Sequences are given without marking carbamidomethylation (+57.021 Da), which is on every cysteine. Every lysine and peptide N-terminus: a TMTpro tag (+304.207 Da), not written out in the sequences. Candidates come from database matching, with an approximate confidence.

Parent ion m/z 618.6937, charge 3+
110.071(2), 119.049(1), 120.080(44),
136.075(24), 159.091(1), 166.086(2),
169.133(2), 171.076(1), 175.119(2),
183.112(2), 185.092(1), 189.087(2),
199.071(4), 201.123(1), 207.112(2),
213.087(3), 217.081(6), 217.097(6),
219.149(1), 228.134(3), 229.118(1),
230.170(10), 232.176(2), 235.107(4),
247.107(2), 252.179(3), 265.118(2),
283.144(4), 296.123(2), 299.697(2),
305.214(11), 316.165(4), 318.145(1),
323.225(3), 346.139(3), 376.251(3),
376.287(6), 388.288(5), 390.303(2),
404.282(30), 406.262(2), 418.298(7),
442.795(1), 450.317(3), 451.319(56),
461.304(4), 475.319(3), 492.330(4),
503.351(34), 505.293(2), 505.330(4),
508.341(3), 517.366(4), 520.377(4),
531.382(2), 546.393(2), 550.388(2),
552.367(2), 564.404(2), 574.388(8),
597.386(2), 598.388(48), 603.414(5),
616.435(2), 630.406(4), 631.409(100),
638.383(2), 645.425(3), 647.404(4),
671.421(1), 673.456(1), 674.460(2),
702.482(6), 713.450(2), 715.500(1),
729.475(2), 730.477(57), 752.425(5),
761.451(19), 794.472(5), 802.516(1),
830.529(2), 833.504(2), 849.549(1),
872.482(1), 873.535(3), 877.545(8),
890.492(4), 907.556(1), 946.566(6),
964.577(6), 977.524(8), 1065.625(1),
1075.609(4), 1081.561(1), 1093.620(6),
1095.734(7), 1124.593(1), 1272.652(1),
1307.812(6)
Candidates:
1) VVQVFSEYFK | very high
Mods: only the fixed ones
Molecular formula: C77[13C]14H138N14[15N]4O22
Matched intensity: 74%
Bond coverage: 9 of 9
Protein: AP-1 complex subunit mu-1 (Ap1m1, P35585)
Protein positions: 87-96
Species: Mus musculus
Measured neutral mass: 1853.059 Da
Annotated peaks: 120.080 is imm. F, 136.075 is imm. Y, 189.087 is internal SE-CO, 199.071 is internal SE-H2O, 207.112 is internal FS-CO, 217.081 is internal SE, 217.097 is internal FS-H2O, 228.134 is internal VQ, 235.107 is internal FS, 299.697 is y2²⁺, 305.214 is tag ion, 376.287 is a1, 404.282 is b1, 451.319 is y1, 503.351 is b2, 598.388 is y2, 603.414 is a3, 631.409 is b3, 702.482 is a4, 713.450 is b4-NH3, 730.477 is b4, 761.451 is y3, 849.549 is a5, 872.482 is y4-H2O, 877.545 is b5, 890.492 is y4, 946.566 is b6-H2O, 964.577 is b6, 977.524 is y5, 1065.625 is a7, 1075.609 is b7-H2O, 1093.620 is b7, 1124.593 is y6

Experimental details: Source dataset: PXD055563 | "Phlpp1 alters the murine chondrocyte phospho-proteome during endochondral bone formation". The origin of the sample is Mus musculus. Sample conditions: material: chondrocytes; extract: total protein (unenriched); fraction: 09. The sample was digested using trypsin. Acquisition instrument: Orbitrap Fusion Lumos.